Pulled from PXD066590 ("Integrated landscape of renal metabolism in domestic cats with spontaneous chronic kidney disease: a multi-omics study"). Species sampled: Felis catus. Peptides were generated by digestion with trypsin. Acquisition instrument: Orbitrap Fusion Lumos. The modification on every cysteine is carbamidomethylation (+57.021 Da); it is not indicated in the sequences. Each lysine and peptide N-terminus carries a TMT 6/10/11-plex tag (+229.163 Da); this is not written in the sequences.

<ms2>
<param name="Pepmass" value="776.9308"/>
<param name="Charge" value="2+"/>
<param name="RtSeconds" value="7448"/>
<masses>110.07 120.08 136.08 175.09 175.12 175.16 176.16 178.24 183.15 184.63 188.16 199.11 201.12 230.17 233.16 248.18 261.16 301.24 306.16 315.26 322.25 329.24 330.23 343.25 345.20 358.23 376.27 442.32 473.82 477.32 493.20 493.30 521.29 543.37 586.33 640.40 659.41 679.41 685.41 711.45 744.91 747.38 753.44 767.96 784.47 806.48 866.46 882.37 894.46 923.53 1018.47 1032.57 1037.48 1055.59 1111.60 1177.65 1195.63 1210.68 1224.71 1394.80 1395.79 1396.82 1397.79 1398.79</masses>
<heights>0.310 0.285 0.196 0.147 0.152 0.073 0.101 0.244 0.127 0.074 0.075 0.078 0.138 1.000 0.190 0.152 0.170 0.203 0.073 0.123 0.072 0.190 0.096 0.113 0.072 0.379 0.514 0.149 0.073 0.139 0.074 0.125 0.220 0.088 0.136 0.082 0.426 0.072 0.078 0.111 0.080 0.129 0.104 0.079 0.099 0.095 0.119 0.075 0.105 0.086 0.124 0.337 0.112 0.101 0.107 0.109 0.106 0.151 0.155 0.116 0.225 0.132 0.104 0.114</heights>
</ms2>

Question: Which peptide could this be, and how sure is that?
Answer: QYPEFPWK (98%)

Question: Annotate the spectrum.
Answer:
y(1)+	376.27
y(3)+	659.41
y(4)+	806.48
y(6)+	1032.57
y(7)+	1195.63
b(1)+	358.23
b(2)+	521.29
b(4)+	747.38
b(5)+	894.46
a(1)+	330.23
a(2)+	493.30
a(5)+	866.46
F immonium	120.08
Y immonium	136.08
intact tag	230.17

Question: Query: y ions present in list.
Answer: y1, y3, y4, y6 and y7.

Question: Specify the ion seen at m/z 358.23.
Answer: At m/z 358.23: b(1)+, corresponding to the first residue (Q), charge 1+.

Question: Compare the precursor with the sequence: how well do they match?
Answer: The mass error is -1.4 ppm, as the calculated m/z is 776.9318.

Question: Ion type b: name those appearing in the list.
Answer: b1, b2, b4 and b5.